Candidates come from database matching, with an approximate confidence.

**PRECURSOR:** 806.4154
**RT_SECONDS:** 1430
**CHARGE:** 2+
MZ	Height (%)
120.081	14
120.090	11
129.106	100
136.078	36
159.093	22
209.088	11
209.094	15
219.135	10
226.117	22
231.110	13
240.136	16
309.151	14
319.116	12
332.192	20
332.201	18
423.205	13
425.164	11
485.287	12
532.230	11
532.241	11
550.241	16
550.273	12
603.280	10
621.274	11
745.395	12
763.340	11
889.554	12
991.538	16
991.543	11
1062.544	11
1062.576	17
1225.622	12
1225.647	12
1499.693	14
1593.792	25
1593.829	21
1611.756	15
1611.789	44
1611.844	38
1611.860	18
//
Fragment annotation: 332.192 y3 +NKA, 745.395 y6 +NWI, 991.538 y8 +FV, 1062.576 y9 +A, 1225.647 y10 +Y, 550.241 b4, 532.241 b4-H2O, 603.280 b5-H2O, 120.081 imm F, 136.078 imm Y, 159.093 imm W
Peptide candidates:
1) EEKYAFVNWINKA: high
Calculated monoisotopic mass: 1610.8093 Da | Precursor mass error: +4.3 ppm | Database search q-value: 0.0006 | Observed mass: 1610.816 Da | Order taken from the database: E1-K3, F6-V7, N8-I10, N11-A13

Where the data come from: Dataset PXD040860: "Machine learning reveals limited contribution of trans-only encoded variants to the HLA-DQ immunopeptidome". This sample is of Homo sapiens origin. Experimental condition: run type: fraction series; strain: IHW09090; material: HLA-homozygous B lymphoblastoid cells; medium: RPMI with 15% fetal bovine serum and sodium pyruvate; extract: HLA-DQ-bound peptides (SPVL3 antibody affinity eluate); fraction: RP-HPLC fraction 23. Measurement was carried out with no protease digestion. Data acquired on TripleTOF 5600.